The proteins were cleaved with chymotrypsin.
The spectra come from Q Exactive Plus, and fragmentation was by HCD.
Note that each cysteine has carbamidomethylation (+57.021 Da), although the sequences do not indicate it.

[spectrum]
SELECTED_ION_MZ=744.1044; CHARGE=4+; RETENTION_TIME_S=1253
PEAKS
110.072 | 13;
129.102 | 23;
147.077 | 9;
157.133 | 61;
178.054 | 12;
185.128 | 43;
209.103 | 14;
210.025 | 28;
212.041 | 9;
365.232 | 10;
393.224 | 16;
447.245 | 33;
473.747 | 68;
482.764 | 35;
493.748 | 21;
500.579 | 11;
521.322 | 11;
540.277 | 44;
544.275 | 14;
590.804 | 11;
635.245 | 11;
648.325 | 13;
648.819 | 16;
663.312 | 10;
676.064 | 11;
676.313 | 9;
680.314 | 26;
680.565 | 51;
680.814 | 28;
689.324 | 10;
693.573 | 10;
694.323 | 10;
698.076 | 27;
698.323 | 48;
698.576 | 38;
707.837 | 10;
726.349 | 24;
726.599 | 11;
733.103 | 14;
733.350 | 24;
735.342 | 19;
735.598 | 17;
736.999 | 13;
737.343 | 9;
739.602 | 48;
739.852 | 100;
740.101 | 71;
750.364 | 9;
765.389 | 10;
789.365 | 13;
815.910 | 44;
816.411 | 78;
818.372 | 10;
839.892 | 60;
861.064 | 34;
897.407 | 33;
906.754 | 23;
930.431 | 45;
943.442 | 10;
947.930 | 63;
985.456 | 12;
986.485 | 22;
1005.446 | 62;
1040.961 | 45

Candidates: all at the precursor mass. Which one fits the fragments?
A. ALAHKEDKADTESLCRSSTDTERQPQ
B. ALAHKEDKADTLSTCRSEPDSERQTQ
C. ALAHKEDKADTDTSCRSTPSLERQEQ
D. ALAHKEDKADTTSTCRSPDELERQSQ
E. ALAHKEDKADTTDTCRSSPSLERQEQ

Candidate C: ALAHKEDKADTDTSCRSTPSLERQEQ. b and y ions with a match: 20 for A, 19 for B, 26 for C, 20 for D and 24 for E.

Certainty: very strong, 99%
Peak identities: [(147.077, "y1"), (689.324, "y5"), (986.485, "y8"), (493.748, "y8++"), (544.275, "y9++"), (789.365, "y13++"), (839.892, "y14++"), (897.407, "y15++"), (947.930, "y16++"), (1005.446, "y17++"), (1040.961, "y18++"), (736.999, "y19+++"), (818.372, "y21+++"), (861.064, "y22+++"), (906.754, "y23+++"), (680.314, "y23++++"), (930.431, "y24+++"), (698.076, "y24++++"), (726.349, "y25++++"), (185.128, "b2"), (393.224, "b4"), (521.322, "b5"), (765.389, "b7"), (447.245, "b8++"), (482.764, "b9++"), (540.277, "b10++"), (590.804, "b11++"), (648.325, "b12++"), (663.312, "b18+++"), (737.343, "y12-NH3++"), (733.350, "b14-H2O++"), (985.456, "b18-H2O++"), (157.133, "a2"), (365.232, "a4"), (739.602, "precursor-H2O++++"), (739.852, "precursor-NH3++++"), (209.103, "internal AH"), (110.072, "Imm-H"), (680.565, "y23++++ M+1"), (680.814, "y23++++ M+2"), (698.323, "y24++++ M+1"), (698.576, "y24++++ M+2"), (726.599, "y25++++ M+1"), (740.101, "precursor-NH3++++ M+1")]